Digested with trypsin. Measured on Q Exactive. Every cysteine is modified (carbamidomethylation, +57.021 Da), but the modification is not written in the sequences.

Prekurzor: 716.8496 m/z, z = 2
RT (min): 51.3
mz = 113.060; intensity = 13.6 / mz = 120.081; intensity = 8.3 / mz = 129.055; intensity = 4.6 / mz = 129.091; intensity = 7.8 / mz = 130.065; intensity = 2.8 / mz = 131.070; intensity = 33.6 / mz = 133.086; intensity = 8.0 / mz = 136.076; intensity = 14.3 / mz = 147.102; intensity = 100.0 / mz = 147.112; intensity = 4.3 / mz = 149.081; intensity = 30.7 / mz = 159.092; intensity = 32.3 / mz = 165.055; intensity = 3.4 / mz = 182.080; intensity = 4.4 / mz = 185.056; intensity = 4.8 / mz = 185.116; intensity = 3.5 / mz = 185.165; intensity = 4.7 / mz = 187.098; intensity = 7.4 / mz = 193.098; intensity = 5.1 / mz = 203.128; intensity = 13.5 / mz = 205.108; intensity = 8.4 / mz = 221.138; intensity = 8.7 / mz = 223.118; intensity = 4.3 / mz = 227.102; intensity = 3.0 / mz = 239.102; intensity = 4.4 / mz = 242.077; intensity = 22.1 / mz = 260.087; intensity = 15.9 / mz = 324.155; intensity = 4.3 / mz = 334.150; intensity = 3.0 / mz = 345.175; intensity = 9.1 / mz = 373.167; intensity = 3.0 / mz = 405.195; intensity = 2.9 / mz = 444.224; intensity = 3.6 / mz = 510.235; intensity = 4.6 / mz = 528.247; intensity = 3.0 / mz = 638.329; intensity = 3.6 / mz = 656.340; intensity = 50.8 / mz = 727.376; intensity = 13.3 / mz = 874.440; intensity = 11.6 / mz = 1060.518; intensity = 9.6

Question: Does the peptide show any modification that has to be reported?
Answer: The answer is no.

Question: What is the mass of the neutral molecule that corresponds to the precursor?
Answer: 1431.685 Da = 2 × (m/z − 1.00728).

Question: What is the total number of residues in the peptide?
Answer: Peptide length = 12 residues.

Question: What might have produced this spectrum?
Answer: DSGLWFAPPEWK (99%)

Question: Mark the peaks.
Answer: F immonium at 120.081, y1 at 147.112, W immonium at 159.092, b2-H2O at 185.056, b3-H2O at 242.077, b3 at 260.087, internal PPE at 324.155, a4 at 345.175, b4 at 373.167, y3-H2O at 444.224, internal PPEW at 510.235, y5-H2O at 638.329, y5 at 656.340, y6 at 727.376, y7 at 874.440, y8 at 1060.518

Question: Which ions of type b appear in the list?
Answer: b3 and b4.

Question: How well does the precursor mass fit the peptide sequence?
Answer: The deviation from the calculated m/z of 716.8484 is +1.6 ppm.